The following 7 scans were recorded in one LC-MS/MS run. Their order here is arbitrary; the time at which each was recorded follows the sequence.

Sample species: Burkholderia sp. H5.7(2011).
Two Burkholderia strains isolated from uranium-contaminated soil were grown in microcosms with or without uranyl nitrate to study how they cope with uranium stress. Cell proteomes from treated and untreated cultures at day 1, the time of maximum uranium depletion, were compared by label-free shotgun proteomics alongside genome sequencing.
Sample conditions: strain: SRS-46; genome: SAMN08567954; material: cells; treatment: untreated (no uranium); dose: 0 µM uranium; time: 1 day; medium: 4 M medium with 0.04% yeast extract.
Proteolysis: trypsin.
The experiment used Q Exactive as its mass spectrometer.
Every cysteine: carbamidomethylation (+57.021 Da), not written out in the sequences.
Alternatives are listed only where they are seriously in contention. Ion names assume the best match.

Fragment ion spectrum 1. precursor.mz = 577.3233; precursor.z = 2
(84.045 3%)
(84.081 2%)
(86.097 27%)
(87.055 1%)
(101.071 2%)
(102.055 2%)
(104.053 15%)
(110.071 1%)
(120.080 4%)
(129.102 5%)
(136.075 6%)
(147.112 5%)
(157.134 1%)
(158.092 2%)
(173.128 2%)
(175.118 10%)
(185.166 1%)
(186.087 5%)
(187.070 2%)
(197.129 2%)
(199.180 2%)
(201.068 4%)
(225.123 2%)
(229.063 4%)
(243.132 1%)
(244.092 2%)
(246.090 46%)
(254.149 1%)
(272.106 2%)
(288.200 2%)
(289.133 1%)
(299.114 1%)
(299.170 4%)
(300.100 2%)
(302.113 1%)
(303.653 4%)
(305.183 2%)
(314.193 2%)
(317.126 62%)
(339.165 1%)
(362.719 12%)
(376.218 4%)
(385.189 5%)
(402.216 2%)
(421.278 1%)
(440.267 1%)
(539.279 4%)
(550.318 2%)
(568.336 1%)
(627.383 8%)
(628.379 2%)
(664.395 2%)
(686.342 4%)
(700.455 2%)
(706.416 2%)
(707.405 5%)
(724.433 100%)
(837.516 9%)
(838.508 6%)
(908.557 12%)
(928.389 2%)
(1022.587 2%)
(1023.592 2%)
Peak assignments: 175.118 y1 +R | 627.383 y5 | 314.193 y5++ | 724.433 y6 +P | 362.719 y6++ | 837.516 y7 +L | 908.557 y8 +A | 1022.587 y9 +N | 246.090 b2 +MN | 317.126 b3 +A | 158.092 y1-NH3 | 706.416 y6-H2O | 707.405 y6-NH3 | 229.063 b2-NH3 | 299.114 b3-H2O | 300.100 b3-NH3 | 289.133 a3 | 186.087 int NA | 225.123 int LE-H2O | 243.132 int LE | 299.170 int NAL | 421.278 int LPPL | 550.318 int PPLLE | 84.045 E-H2O immonium | 86.097 L/I immonium | 87.055 N immonium | 102.055 E immonium | 104.053 M immonium | 1023.592 y9 M+1
Likeliest peptide: MNALPPLLER
Estimated probability: 0.99
tR = 42.4 min

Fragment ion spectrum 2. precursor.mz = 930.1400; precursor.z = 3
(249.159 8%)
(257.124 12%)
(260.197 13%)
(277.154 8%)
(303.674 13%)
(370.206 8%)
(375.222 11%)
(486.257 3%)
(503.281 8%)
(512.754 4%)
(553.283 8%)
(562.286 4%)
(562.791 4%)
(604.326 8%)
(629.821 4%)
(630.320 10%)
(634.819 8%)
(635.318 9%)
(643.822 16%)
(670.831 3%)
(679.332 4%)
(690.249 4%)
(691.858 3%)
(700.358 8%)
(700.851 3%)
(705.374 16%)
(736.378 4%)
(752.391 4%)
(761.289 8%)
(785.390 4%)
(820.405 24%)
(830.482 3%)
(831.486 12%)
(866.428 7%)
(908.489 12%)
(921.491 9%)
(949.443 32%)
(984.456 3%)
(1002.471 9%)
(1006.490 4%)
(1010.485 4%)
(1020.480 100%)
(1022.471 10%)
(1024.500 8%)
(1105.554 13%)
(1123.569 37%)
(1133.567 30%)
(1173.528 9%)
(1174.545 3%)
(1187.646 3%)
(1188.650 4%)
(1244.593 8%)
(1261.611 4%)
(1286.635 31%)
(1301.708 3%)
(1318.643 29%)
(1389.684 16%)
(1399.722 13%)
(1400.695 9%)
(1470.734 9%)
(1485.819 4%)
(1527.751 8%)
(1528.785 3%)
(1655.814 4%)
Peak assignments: 260.197 y2 +IK | 375.222 y3 +D | 503.281 y4 +Q | 604.326 y5 +T | 705.374 y6 +T | 820.405 y7 +D | 949.443 y8 +E | 1020.480 y9 +A | 1133.567 y10 +I | 1261.611 y11 +Q | 1318.643 y12 +G | 1389.684 y13 +A | 752.391 b7 | 866.428 b8 +N | 1024.500 b10 +GT | 512.754 b10++ | 1123.569 b11 +V | 562.286 b11++ | 1286.635 b12 +Y | 643.822 b12++ | 1399.722 b13 +L | 700.358 b13++ | 1470.734 b14 +A | 1527.751 b15 +G | 1655.814 b16 +Q | 486.257 y4-NH3 | 1002.471 y9-H2O | 1244.593 y11-NH3 | 1010.485 y19-NH3++ | 1006.490 b10-H2O | 1105.554 b11-H2O | 553.283 b11-H2O++ | 634.819 b12-H2O++ | 635.318 b12-NH3++ | 691.858 b13-NH3++ | 249.159 int YL-CO | 257.124 int AGQ | 277.154 int YL | 370.206 int LAGQ | 562.791 b11++ M+1
Likeliest peptide: LSETAIHNGTVYLAGQIAEDTTQDIK
Estimated probability: 0.99
tR = 50.6 min

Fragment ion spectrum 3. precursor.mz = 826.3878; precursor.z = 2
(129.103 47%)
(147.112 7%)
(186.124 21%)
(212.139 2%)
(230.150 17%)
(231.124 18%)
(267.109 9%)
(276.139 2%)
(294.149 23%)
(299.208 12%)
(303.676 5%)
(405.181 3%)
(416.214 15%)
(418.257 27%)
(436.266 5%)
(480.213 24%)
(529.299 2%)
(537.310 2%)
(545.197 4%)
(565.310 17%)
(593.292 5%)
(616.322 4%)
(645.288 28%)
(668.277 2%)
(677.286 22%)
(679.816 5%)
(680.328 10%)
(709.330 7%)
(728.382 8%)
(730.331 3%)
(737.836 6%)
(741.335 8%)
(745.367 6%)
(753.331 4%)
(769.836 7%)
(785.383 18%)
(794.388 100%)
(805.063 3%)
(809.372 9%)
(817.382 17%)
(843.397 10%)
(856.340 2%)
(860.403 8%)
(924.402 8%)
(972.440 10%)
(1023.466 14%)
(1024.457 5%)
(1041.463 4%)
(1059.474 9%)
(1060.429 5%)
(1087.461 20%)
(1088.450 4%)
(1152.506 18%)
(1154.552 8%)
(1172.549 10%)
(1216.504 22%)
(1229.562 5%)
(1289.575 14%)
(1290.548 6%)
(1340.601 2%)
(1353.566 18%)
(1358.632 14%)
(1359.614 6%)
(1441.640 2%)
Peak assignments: 147.112 y1 +K | 294.149 y2 +M(+15.99) | 480.213 y4 +GE | 593.292 y5 +I | 680.328 y6 +S | 809.372 y7 +E | 924.402 y8 +D | 1087.461 y9 +Y | 1216.504 y10 +E | 1353.566 y11 +H | 677.286 y11++ | 741.335 y12++ +K | 769.836 y13++ +G | 299.208 b3 +LGK | 436.266 b4 +H | 565.310 b5 +E | 728.382 b6 +Y | 843.397 b7 +D | 972.440 b8 +E | 1059.474 b9 +S | 1172.549 b10 +I | 1229.562 b11 +G | 1358.632 b12 +E | 679.816 b12++ | 753.331 b13++ +M(+15.99) | 129.103 y1-H2O | 230.150 y2-CH4SO | 276.139 y2-H2O | 405.181 y3-H2O | 416.214 y4-CH4SO | 529.299 y5-CH4SO | 745.367 y7-CH4SO | 860.403 y8-CH4SO | 1023.466 y9-CH4SO | 1152.506 y10-CH4SO | 645.288 y11-CH4SO++ | 668.277 y11-H2O++ | 709.330 y12-CH4SO++ | 418.257 b4-H2O | 1041.463 b9-H2O | 1154.552 b10-H2O | 1340.601 b12-H2O | 537.310 a5 | 794.388 precursor-CH4SO++ | 817.382 precursor-H2O++ | 186.124 int GK | 267.109 int HE | 545.197 int HEYD
Likeliest peptide: LGKHEYDESIGEM(+15.99)K
Estimated probability: 0.99
tR = 23.1 min

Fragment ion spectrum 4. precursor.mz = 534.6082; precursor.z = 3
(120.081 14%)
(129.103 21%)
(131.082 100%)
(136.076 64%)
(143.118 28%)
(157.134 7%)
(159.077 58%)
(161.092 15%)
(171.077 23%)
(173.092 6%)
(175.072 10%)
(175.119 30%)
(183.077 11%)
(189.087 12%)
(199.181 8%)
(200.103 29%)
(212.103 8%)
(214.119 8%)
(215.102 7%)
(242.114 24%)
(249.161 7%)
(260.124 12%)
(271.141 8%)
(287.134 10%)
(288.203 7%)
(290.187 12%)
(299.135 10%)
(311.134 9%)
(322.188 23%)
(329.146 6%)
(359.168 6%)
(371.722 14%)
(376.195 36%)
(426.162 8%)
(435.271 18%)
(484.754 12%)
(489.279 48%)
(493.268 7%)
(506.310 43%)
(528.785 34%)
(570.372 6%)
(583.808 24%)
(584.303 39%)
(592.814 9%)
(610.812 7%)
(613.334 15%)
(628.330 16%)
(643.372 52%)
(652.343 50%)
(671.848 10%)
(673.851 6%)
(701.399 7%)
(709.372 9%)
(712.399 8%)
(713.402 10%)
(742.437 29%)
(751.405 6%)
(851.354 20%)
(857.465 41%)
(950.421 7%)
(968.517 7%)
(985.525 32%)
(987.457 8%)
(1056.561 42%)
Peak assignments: 175.119 y1 +R | 288.203 y2 +L | 435.271 y3 +F | 506.310 y4 +A | 643.372 y5 +H | 322.188 y5++ | 742.437 y6 +V | 371.722 y6++ | 857.465 y7 +D | 985.525 y8 +Q | 493.268 y8++ | 1056.561 y9 +A | 528.785 y9++ | 592.814 y10++ +Q | 628.330 y11++ +A | 671.848 y12++ +S | 159.077 b2 +SA | 260.124 b3 +T | 489.279 y4-NH3 | 484.754 y8-NH3++ | 583.808 y10-H2O++ | 584.303 y10-NH3++ | 242.114 b3-H2O | 329.146 b4-H2O | 131.082 a2 | 161.092 int TS-CO | 171.077 int TS-H2O | 173.092 int AT | 189.087 int TS | 200.103 int AQ | 215.102 int DV | 271.141 int AQA | 287.134 int SAQ | 120.081 F immonium
Likeliest peptide: SATSAQAQDVHAFLR
Estimated probability: 0.99
tR = 31.6 min

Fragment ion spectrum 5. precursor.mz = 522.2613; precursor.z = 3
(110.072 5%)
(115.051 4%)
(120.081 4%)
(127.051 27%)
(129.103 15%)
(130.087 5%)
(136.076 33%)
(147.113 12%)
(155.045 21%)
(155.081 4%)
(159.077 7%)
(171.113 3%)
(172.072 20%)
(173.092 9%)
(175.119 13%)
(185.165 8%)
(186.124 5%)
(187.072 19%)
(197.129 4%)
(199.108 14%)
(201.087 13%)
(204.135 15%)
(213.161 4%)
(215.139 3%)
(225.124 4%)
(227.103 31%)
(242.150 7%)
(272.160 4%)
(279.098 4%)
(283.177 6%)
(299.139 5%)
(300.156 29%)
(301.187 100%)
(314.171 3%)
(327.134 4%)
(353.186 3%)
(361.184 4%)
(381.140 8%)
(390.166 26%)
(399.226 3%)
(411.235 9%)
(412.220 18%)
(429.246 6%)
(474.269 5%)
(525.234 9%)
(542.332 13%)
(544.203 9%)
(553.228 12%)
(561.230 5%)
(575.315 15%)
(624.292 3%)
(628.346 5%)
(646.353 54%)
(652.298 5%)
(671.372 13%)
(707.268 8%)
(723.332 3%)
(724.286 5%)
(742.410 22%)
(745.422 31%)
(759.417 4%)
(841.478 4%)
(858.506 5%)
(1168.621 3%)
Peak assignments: 147.113 y1 +K | 204.135 y2 +G | 301.187 y3 +P | 429.246 y4 +Q | 542.332 y5 +I | 671.372 y6 +E | 742.410 y7 +A | 841.478 y8 +V | 172.072 b2 +GN | 561.230 b5 +PEY | 129.103 y1-H2O | 130.087 y1-NH3 | 186.124 y2-H2O | 283.177 y3-H2O | 411.235 y4-H2O | 412.220 y4-NH3 | 155.045 b2-NH3 | 381.140 b4-NH3 | 544.203 b5-NH3 | 707.268 b6-NH3 | 155.081 int PG | 171.113 int VA | 173.092 int AE-CO | 199.108 int PE-CO | 201.087 int AE | 227.103 int PE | 242.150 int IQ | 299.139 int YY-CO | 300.156 int VAE | 314.171 int AEI | 327.134 int YY | 390.166 int PEY | 553.228 int PEYY | 652.298 int PEYYV | 723.332 int PEYYVA | 136.076 Y immonium
Likeliest peptide: GNPEYYVAEIQPGK
Estimated probability: 0.99
tR = 37.0 min

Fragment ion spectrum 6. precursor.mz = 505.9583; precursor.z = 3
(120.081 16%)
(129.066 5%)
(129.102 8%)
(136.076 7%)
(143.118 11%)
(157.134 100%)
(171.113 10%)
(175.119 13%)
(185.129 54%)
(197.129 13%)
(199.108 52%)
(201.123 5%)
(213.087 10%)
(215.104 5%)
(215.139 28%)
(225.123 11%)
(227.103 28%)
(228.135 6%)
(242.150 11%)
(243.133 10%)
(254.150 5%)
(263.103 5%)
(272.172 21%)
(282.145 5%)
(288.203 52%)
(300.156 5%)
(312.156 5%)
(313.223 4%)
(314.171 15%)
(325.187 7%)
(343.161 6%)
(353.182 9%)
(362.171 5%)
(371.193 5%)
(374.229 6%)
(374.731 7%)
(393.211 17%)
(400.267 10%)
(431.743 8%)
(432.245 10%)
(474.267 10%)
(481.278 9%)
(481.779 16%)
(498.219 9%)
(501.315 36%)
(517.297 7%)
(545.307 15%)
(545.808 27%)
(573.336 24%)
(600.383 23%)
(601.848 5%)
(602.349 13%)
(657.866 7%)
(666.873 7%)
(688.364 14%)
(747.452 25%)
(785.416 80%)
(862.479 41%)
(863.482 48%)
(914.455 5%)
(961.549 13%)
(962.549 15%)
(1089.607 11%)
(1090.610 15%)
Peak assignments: 175.119 y1 +R | 272.172 y2 +P | 400.267 y3 +K | 501.315 y4 +T | 600.383 y5 +V | 747.452 y6 +F | 374.229 y6++ | 862.479 y7 +D | 431.743 y7++ | 961.549 y8 +V | 481.278 y8++ | 1089.607 y10 +GA | 545.307 y10++ | 601.848 y11++ +L | 185.129 b2 +AL | 314.171 b3 +E | 157.134 a2 | 228.135 int GAV | 242.150 int LGA | 282.145 int ELG-H2O | 300.156 int ELG | 343.161 int GAVD | 362.171 int VDF | 371.193 int ELGA | 120.081 F immonium | 962.549 y8 M+1
Likeliest peptide: ALELGAVDFVTKPR
Estimated probability: 0.99
tR = 40.4 min

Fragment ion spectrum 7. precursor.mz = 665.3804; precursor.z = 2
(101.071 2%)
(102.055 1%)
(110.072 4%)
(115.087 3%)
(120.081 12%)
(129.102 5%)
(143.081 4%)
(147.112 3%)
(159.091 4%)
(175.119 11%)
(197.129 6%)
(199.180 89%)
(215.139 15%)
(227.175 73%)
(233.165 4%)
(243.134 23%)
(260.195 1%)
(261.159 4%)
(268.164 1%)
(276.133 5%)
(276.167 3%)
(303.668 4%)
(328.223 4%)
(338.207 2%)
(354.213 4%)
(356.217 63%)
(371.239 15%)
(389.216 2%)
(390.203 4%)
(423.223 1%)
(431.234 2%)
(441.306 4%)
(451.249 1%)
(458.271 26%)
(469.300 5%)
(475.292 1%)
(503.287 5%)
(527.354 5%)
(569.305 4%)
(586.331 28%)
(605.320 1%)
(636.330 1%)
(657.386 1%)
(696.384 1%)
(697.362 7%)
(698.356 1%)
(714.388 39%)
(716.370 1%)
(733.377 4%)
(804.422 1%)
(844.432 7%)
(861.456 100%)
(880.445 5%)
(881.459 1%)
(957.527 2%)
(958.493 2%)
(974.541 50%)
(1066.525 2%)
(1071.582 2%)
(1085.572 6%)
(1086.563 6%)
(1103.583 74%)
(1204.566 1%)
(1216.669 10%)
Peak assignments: 175.119 y1 +R | 371.239 y3 +PV | 458.271 y4 +S | 586.331 y5 +Q | 714.388 y6 +Q | 861.456 y7 +F | 431.234 y7++ | 974.541 y8 +I | 1103.583 y9 +E | 1216.669 y10 +L | 227.175 b2 +IL | 356.217 b3 +E | 469.300 b4 +I | 354.213 y3-NH3 | 569.305 y5-NH3 | 696.384 y6-H2O | 697.362 y6-NH3 | 844.432 y7-NH3 | 1085.572 y9-H2O | 1086.563 y9-NH3 | 338.207 b3-H2O | 199.180 a2 | 328.223 a3 | 441.306 a4 | 197.129 int PV | 215.139 int LE-CO | 233.165 int IF-CO | 243.134 int LE | 261.159 int IF | 276.133 int FQ | 389.216 int IFQ | 390.203 int EIF | 503.287 int LEIF | 101.071 Q immonium | 102.055 E immonium | 120.081 F immonium
Likeliest peptide: ILEIFQQSPVR
Estimated probability: 0.99
Another precursor seems to contribute: KGAGEFTLPGLLK (2+), giving 147.112 y1 | 260.195 y2 | 527.354 y5 | 804.422 b8 | 958.493 b10 | 1071.582 b11
tR = 43.9 min